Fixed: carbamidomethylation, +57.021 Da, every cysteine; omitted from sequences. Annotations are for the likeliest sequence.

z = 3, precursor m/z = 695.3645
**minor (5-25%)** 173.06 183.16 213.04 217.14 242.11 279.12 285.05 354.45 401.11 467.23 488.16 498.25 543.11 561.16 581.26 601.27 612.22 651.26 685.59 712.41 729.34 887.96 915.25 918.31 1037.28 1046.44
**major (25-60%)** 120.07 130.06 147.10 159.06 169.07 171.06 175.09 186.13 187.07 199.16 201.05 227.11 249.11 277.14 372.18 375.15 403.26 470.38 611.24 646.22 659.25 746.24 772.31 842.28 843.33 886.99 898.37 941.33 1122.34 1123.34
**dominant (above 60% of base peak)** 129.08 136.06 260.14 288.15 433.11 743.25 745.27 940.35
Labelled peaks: 175.09 [y1], 659.25 [y5], 772.31 [y6], 940.35 [y8], 227.11 [b2], 401.11 [b4], 488.16 [b5], 199.16 [a2], 842.28 [y15++ or b16++], 941.33 [y8 M+1]
Assignment: LLSSSPLMSNNPALQEQVR [90%]
Modifications: none; Calculated monoisotopic mass: 2083.0732 Da; Precursor mass error: -0.7 ppm; Share of listed intensity explained: 18%; Backbone bonds with an ion: 7 of 18; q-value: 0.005; Protein match: Ubiquilin-like protein (Ubqn, Q9VWD9); Protein positions: 352-370; Organism: Drosophila melanogaster; Precursor neutral mass: 2083.072 Da; Residues the ladder does not order: P6-N11, P12-A13, Q15-V18

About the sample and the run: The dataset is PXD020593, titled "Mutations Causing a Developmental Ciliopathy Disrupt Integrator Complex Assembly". Organisms in this study: Drosophila melanogaster and Homo sapiens. Experimental condition: strain: S2. Digest: trypsin. For these measurements the instrument was Orbitrap Fusion. Fragment masses are of low resolution, good to about 0.5 m/z.